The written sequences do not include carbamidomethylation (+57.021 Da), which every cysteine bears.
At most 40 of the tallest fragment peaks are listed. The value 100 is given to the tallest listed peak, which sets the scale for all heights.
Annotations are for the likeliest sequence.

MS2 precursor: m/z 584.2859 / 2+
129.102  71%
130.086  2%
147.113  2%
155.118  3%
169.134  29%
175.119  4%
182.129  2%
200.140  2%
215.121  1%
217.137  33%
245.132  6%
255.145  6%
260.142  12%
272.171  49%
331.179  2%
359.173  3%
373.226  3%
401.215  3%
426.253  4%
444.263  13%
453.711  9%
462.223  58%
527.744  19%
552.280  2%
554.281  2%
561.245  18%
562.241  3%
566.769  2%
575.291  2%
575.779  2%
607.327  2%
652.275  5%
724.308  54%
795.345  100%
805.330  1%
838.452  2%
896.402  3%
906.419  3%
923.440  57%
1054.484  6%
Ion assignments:
175.119: y1+ +R
272.171: y2+ +P
401.215: y3+ +E
561.245: y4+ +C
724.308: y5+ +Y
795.345: y6+ +A
923.440: y7+ +K
462.223: y7++
1054.484: y8+ +M
527.744: y8++
245.132: b2+ +LM
373.226: b3+ +K
444.263: b4+ +A
607.327: b5+ +Y
896.402: b7+ +CE
255.145: y2-NH3+
906.419: y7-NH3+
453.711: y7-NH3++
426.253: b4-H2O+
217.137: a2+
200.140: internal KA
260.142: internal MK
331.179: internal MKA
Hits:
- LMKAYCEPR	99%
PTMs: only the fixed ones
Molecular formula: C50H82N14O14S2
Mass error: -0.3 ppm
Bonds covered: 8 of 8
Precursor neutral mass: 1166.557 Da
Order not fixed by the main ion series: none

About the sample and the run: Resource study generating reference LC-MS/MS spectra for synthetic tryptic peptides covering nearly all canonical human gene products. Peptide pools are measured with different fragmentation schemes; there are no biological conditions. Experimental condition: run type: standard. For these spectra the fragmentation method was HCD. The peptides are synthetic standards.